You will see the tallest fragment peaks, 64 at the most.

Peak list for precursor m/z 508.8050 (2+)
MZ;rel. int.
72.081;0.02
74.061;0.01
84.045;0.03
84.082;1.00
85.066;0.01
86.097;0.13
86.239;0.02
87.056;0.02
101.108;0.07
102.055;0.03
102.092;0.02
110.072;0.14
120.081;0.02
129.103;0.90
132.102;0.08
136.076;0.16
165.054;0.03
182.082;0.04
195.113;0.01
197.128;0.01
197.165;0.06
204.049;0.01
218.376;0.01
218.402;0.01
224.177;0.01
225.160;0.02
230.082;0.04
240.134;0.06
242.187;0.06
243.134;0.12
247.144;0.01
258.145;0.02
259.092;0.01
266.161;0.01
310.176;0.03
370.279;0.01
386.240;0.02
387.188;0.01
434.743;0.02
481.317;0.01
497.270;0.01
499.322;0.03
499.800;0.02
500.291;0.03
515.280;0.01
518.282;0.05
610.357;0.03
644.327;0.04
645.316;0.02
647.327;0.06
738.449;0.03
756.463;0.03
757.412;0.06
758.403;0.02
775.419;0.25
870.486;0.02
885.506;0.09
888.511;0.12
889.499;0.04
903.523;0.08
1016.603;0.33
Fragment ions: y1 132.10; y4 518.28; y5 647.33; y6 775.42; y7 888.51; b2 242.19; b3 370.28; b4 499.32; b6 756.46; b7 885.51; y2-H2O 243.13; y6-H2O 757.41; y6-NH3 758.40; y7-H2O 870.49; b2-H2O 224.18; b2-NH3 225.16; b4-H2O 481.32; b6-H2O 738.45; b7-NH3(2+) 434.74; a1 101.11; precursor-H2O(2+) 499.80; precursor-NH3(2+) 500.29; precursor 1016.60; int. KEK 386.24; int. EKE 387.19; int. KEKE 515.28; Imm-E-H2O 84.05; Imm-K-NH3 84.08; Imm-L/I 86.10; Imm-E 102.06
Likeliest peptide: KLKEKEEL (0.99)
Modified residues: none | Chemical formula: C45H81N11O15 | Error: +4.0 ppm | Share of listed intensity explained: 59% | Cleavages seen: 6 of 7 | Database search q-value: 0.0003 | Species: Homo sapiens | Neutral mass: 1015.595 Da | Residues whose order the peaks leave open: K5-E6

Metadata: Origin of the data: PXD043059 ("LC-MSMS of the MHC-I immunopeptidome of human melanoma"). The sample is from Homo sapiens. The sample: extract: MHC class I immunoprecipitated peptides. The peptides went into the measurement without being digested by a protease. The instrument in this experiment was orbitrap.